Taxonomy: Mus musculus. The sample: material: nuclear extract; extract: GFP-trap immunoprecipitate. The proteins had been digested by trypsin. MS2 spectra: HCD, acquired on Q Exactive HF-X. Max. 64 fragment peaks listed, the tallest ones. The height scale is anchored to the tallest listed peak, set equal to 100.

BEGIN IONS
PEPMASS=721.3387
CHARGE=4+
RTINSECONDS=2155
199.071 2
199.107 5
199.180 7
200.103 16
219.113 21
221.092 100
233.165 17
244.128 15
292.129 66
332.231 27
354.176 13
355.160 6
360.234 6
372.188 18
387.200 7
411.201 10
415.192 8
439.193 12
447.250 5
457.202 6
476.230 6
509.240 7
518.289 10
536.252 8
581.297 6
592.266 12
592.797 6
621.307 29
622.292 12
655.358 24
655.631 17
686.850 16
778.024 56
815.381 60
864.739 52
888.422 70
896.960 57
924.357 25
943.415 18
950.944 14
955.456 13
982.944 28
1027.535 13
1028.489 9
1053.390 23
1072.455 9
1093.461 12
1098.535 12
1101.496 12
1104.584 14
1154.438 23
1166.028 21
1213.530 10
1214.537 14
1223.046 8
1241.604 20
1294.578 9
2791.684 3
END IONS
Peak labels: {"b2": 221.092, "b3": 292.129, "y3": 332.231, "internal ADGK": 372.188, "a4": 411.201, "b4": 439.193, "y4": 447.250, "y5": 518.289, "y6": 655.358, "y12++": 686.850, "y20+++": 815.381, "y16++": 955.456, "y18++": 1101.496, "y10": 1104.584, "y19++": 1166.028}
Best hit: GYAFIEYEHERDMHSAYKHADGKK (confident, 99%)
Modified residues: none
Calculated mass: 2881.3242 Da
Share of listed intensity explained: 36%
Bond coverage: 12 of 23
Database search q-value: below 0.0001
Source protein: U1 small nuclear ribonucleoprotein 70 kDa (Snrnp70, Q62376)
Location: 145-168
Protein's organism: Mus musculus
Observed mass: 2881.326 Da